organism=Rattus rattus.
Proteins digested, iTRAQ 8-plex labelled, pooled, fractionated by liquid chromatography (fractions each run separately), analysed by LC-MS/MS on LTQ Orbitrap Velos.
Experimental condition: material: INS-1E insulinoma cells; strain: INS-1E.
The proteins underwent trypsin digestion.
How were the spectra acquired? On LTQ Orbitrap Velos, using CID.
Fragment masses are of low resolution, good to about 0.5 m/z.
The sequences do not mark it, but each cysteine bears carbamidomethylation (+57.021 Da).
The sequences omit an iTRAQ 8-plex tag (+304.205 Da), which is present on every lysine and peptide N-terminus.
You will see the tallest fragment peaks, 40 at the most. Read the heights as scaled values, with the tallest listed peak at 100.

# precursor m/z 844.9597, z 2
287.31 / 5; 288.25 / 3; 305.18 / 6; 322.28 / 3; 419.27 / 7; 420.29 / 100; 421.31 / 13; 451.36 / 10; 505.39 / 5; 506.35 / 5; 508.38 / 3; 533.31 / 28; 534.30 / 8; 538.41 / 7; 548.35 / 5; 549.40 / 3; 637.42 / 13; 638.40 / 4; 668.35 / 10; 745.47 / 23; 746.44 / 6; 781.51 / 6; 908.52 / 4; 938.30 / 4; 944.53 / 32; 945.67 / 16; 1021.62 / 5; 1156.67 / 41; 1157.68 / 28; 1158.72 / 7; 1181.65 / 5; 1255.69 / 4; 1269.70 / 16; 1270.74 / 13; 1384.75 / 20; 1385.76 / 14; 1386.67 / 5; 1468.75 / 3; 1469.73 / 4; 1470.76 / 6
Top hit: DIPDYLCGK
ID confidence: 99%
Also possible: -
Modified residues: only the fixed ones
Theoretical neutral mass: 1687.9065 Da
Matched intensity: 74%
Bonds covered: 7 of 8
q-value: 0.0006
Source protein: E3 ubiquitin-protein ligase CHIP (Stub1, A6HD62)
Fragment assignments:
b(1): 420.29
y(7): 1156.67
y(5): 944.53
b(2): 533.31
y(7)+i: 1157.68
b(4): 745.47
y(8): 1269.70
y(5)+i: 945.67
y(8)+i: 1270.74
b(1)+i: 421.31
y(1): 451.36
y(3): 668.35
b(2)+i: 534.30
y(4): 781.51
b(4)+i: 746.44
b(6): 1021.62
b(7): 1181.65
a(2): 505.39
b(5): 908.52
y(2): 508.38